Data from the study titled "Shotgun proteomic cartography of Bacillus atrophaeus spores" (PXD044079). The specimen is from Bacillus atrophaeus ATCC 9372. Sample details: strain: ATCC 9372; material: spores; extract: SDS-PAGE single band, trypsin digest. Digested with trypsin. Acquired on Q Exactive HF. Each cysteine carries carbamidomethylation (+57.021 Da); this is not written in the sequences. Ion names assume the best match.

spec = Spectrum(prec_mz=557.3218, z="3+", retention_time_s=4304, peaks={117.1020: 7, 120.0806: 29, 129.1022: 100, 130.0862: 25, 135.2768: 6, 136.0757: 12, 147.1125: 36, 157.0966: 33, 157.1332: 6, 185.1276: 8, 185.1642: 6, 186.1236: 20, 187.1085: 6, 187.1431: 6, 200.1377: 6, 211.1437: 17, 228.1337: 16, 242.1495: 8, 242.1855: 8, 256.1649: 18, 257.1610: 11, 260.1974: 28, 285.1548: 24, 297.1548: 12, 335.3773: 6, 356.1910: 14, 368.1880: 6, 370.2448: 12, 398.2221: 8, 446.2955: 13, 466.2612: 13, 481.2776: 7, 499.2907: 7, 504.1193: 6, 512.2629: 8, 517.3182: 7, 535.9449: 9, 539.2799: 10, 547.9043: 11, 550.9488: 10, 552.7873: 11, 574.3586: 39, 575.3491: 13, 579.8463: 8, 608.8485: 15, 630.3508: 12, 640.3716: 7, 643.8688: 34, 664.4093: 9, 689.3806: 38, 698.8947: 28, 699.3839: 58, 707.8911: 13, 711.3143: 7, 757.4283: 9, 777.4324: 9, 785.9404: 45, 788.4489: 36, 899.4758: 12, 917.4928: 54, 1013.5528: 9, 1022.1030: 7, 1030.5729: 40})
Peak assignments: a2 129.1022, y1-NH3 130.0862, y1 147.1125, b2 157.0966, int GK 186.1236, int SV 187.1085, int VQ-CO 200.1377, int VQ 228.1337, y2-H2O 242.1855, b3 256.1649, int AGK 257.1610, y2 260.1974, int GVQ 285.1548, int GVQA 356.1910, int AGKI 370.2448, y4 446.2955, y6 574.3586, b7 640.3716, y13++ 643.8688, y7 689.3806, y14-H2O++ 698.8947, y14-NH3++ 699.3839, y14++ 707.8911, y15++ 757.4283, y16-NH3++ 777.4324, y16++ 785.9404, y8 788.4489, y9-H2O 899.4758, y9 917.4928, y10-NH3 1013.5528, y10 1030.5729
Top hit: VGVQAGKIEVDGASVIK
Estimated confidence: high
Modifications: none
Chemical formula: C73H128N20O24
Theoretical neutral mass: 1668.9410 Da
Error: +1.5 ppm
Bond coverage: 12 of 16
Source protein: GerA germination receptor protein (BATR1942_14455, A0ABM5M118)
Protein positions: 192-208
Species: Bacillus atrophaeus
Observed mass: 1668.944 Da